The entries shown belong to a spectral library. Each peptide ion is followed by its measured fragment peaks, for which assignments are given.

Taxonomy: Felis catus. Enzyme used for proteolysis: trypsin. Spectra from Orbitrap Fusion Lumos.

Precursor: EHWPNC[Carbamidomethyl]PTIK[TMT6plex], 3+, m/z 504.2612
110.071 6 H immonium
116.016 4
133.042 19 C(cam) immonium
159.091 9 W immonium
171.112 9 PT-CO internal
181.096 5 PT-H2O internal
199.107 5 PT internal
212.102 10 PN internal
221.102 11
230.169 18 cleaved tag
249.097 32 b2-H2O
250.081 4
252.620 9
267.108 43 b2
301.129 8
301.206 5
323.639 8 b5-H2O++
332.645 7 b5++
344.138 6
344.233 9 y4++
372.133 15 PNC[Carbamidomethyl] internal
372.243 7
376.275 100 y1
398.181 9 WPN internal
403.654 5 b6-H2O++
431.754 6
435.176 15 b3-H2O
449.192 4
453.187 54 b3
489.358 65 y2
520.790 4 y7-H2O++
553.291 8
572.394 7 y3-H2O
590.405 36 y3
600.390 25
646.271 6 b5-H2O
664.281 9 b5
669.447 21 y4-H2O
687.457 47 y4
824.310 9 b6
ID confidence: 99%

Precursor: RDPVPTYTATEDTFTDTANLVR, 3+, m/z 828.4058
120.080 41 F immonium
136.075 41 Y immonium
175.118 31 y1
199.107 11 PT internal
217.081 13 DT internal
230.169 23
272.135 31 b2
274.187 16 y2
280.111 12
328.114 12
376.275 16
387.271 10 y3
440.261 39 a4
445.209 13
456.731 15 b8-H2O++
468.255 98 b4
501.314 19 y4
572.350 14 y5
648.346 19 b6-H2O
666.356 33 b6
670.411 30
673.397 79 y6
788.424 50 y7
801.423 25
830.425 11
889.471 100 y8
902.469 10 a8
912.455 23 b8-H2O
930.466 23 b8
973.509 29 a9
1001.503 32 b9
1036.540 42 y9
1102.551 10 b10
1137.587 24 y10
1231.589 12 b11
1252.614 33 y11
1346.619 15 b12
1381.659 10 y12
1464.694 10 y13-H2O
1482.699 15 y13
ID confidence: 99%

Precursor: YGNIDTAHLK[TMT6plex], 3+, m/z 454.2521
110.071 17 H immonium
119.049 6
136.075 100 Y immonium
147.044 6
147.112 5
148.075 5
171.112 4
172.071 8 GN internal
178.238 4
193.097 10 a2
200.139 7
207.112 6
221.091 10 b2
230.170 20 cleaved tag
251.150 4 HL internal
313.712 26 y3++
344.233 6
349.231 5 y4++
376.275 51 y1
399.755 6 y5++
450.254 10
457.268 8 y6++
489.359 63 y2
513.810 7 y7++
578.352 4
579.354 5
590.407 12
599.342 8 y9++
626.418 25 y3
630.344 4
648.354 8
673.293 5
687.457 4
697.455 10 y4
733.441 4
749.460 4
750.461 10
753.466 4
798.501 6 y5
913.528 11 y6
ID confidence: 99%